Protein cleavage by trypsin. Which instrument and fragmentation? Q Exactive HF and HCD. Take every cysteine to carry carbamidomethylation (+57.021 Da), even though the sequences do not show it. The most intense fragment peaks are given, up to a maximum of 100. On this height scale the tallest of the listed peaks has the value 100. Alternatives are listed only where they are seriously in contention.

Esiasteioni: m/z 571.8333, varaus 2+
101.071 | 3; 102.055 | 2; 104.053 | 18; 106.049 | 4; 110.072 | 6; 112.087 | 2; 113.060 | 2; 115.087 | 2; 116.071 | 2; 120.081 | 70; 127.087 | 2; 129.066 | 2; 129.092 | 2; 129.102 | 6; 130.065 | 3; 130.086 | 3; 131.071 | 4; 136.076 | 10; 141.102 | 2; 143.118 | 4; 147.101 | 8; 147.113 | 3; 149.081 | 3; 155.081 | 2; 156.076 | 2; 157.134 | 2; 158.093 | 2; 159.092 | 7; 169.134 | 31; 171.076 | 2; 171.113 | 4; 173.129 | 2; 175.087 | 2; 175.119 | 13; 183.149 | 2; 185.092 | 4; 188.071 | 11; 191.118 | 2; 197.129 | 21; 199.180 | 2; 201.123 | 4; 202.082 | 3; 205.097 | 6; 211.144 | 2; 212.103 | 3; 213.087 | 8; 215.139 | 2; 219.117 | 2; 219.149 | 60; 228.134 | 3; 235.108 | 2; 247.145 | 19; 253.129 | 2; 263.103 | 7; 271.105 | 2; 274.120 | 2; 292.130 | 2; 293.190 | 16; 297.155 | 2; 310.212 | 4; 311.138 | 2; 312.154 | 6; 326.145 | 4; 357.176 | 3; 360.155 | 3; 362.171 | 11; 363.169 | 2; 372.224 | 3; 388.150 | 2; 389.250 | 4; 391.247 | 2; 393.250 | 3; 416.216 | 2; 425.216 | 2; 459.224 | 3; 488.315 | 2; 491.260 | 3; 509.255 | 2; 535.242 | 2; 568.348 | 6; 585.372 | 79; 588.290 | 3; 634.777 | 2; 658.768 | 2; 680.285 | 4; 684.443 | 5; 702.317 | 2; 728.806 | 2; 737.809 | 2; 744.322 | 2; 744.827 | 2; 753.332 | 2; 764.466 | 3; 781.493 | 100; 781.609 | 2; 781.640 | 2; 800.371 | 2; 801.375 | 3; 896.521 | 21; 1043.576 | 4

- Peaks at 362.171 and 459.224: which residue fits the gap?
  A difference of 97.053 is observed; it matches proline (P), residue mass 97.053.

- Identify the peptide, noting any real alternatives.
  #1 VFDPVPVLTR	99%

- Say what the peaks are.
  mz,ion
781.493,y7
585.372,y5
120.081,F immonium
219.149,a2
169.134,internal PV-CO
896.521,y8
197.129,internal PV
247.145,b2
293.190,y5 2+
175.119,y1
362.171,b3
213.087,internal DP
263.103,internal FD
568.348,y5-NH3
312.154,internal DPV
684.443,y6
389.250,y3
310.212,internal PVL
1043.576,y9
185.092,internal DP-CO
360.155,internal FDP
764.466,y7-NH3
393.250,internal PVPV
372.224,y3-NH3
459.224,b4
158.093,y1-NH3
215.139,internal LT
391.247,y7 2+
488.315,y4
235.108,internal FD-CO
112.087,R-NH3 immonium

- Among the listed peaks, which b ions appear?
  b2, b3 and b4.